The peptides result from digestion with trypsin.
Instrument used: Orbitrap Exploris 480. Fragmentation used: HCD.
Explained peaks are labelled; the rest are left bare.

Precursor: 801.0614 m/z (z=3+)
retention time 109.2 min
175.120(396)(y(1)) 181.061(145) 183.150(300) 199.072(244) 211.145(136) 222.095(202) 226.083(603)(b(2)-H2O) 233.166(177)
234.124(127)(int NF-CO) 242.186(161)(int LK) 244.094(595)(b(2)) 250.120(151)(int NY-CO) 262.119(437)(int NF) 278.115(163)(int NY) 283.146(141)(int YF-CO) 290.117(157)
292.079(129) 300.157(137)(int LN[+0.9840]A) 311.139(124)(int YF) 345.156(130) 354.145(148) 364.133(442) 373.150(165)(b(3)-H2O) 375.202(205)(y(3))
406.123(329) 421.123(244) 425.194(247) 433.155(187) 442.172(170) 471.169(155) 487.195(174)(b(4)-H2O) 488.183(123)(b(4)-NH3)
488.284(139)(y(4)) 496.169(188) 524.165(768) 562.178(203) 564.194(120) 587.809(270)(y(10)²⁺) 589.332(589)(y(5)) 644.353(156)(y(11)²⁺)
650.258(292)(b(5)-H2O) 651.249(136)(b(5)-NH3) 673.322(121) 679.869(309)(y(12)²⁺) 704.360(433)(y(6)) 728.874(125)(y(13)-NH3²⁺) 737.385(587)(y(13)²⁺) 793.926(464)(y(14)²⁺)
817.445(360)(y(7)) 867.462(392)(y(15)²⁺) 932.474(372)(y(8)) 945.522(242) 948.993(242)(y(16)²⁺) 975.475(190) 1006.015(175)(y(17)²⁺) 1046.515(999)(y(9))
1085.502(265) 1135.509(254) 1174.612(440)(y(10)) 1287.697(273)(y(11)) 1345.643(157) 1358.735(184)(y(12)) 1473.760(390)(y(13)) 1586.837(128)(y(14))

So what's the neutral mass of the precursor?
Using (m/z − 1.00728) × 3, the mass is 2400.162 Da.

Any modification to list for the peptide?
Yes. Mods: deamidation on N8.

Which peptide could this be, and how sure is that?
ENFNYFLN[+0.9840]ALKNDLDTLAER - 0.99